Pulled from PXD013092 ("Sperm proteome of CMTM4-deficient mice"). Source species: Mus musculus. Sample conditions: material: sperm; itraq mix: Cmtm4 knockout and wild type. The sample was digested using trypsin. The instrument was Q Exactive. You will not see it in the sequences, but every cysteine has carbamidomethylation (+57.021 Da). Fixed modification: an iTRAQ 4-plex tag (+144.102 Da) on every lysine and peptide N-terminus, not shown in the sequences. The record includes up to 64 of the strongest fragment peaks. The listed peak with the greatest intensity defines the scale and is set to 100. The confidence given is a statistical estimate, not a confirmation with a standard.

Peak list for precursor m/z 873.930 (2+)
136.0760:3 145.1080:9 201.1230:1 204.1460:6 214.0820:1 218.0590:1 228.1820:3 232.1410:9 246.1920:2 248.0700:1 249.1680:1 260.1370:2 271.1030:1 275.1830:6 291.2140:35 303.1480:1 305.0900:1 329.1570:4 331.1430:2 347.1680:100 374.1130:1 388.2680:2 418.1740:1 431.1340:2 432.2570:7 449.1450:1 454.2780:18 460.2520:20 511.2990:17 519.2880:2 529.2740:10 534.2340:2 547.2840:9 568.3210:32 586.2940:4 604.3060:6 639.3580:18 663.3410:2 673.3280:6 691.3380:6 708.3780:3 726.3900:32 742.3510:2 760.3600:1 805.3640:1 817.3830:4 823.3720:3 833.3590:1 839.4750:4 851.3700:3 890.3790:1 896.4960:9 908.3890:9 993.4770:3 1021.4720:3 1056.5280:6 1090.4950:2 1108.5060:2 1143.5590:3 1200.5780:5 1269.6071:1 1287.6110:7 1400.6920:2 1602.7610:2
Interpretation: SDISGSCGISAGGYK
Certainty: very strong, 99%
Runners-up: none found
Mods: only the fixed ones
Molecular formula: C67[13C]6H119N19[15N]2O26S
Calculated mass: 1745.8498 Da
Bond coverage: 14 of 14
Residues the ladder does not order: none
What each peak is: b2 at 347.1680; y1 at 291.2140; y4 at 568.3210; y6 at 726.3900; b3 at 460.2520; y2 at 454.2780; y5 at 639.3580; y3 at 511.2990; b4-H2O at 529.2740; intact tag at 145.1080; b8 at 908.3890; b1 at 232.1410; y8 at 896.4960; b4 at 547.2840; y12 at 1287.6110; a3 at 432.2570; b5 at 604.3060; b6-H2O at 673.3280; a1 at 204.1460; y9 at 1056.5280; b6 at 691.3380; y11 at 1200.5780; y7 at 839.4750; b2-H2O at 329.1570; b5-H2O at 586.2940; y6-H2O at 708.3780; b7 at 851.3700; y10 at 1143.5590; Y immonium at 136.0760; b9 at 1021.4720; a9 at 993.4770; a7 at 823.3720; a6 at 663.3410; y13 at 1400.6920; b10-H2O at 1090.4950; internal CGI at 331.1430; a4 at 519.2880; b10 at 1108.5060; b8-H2O at 890.3790; internal GSC at 305.0900; internal CG at 218.0590; internal SCGI at 418.1740; b7-H2O at 833.3590; internal SC at 248.0700; y12-H2O at 1269.6071; internal IS at 201.1230